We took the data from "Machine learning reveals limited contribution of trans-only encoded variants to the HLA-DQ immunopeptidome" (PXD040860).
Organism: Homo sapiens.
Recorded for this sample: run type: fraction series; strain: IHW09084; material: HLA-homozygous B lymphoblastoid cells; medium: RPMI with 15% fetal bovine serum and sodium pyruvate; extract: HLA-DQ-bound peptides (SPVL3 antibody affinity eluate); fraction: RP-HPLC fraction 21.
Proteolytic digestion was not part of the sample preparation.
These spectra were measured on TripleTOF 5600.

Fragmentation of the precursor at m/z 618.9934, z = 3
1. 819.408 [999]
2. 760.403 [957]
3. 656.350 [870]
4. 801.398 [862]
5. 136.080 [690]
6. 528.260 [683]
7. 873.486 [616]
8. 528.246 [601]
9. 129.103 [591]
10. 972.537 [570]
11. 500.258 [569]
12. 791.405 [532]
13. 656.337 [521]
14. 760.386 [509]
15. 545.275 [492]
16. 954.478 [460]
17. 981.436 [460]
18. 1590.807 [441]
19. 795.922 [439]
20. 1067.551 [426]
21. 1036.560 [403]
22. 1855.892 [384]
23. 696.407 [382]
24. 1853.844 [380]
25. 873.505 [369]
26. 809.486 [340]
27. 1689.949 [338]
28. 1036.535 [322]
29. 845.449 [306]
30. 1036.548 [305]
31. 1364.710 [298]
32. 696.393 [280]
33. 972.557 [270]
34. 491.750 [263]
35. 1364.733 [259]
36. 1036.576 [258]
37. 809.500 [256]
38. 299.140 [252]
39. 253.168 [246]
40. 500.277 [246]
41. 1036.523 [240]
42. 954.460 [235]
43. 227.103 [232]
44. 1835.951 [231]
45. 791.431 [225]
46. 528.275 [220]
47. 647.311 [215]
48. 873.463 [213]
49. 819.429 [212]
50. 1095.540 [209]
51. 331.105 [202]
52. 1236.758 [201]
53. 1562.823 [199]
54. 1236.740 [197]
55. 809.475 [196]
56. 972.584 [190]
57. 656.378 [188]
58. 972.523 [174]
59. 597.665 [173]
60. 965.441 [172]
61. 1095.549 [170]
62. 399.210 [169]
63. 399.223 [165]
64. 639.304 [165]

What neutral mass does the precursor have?
1853.958 Da; that is (m/z − 1.00728) times 3.

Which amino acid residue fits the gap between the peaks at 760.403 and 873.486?
The observed gap, 113.083, agrees with the residue mass of leucine or isoleucine (L/I), 113.084.

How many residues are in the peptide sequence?
Peptide length = 14 residues.

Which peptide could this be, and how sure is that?
RQNEKYYILRPEVM[+15.9949] (confident)

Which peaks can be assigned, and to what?
b6 (819.41) | y6 (760.40) | b5 (656.35) | b6-H2O (801.40) | y7 (873.49) | b4 (528.25) | a4 (500.26) | b12 (1590.81) | b12²⁺ (795.92) | y6-CH4SO (696.41) | y7-CH4SO (809.49) | b13²⁺ (845.45) | y8 (1036.55) | b7²⁺ (491.75) | b10 (1364.73) | y5 (647.31) | b7-NH3 (965.44) | b8 (1095.55) | b3 (399.21)

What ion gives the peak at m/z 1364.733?
m/z 1364.733: b10, the first 10 residues (RQNEKYYILR), charge 1+.

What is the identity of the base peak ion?
The identity of the m/z 819.408 peak is b6: the first 6 residues (RQNEKY), charge 1+.

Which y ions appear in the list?
y5, y6, y7 and y8.

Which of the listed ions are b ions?
b3, b4, b5, b6, b7, b8, b10, b12 and b13.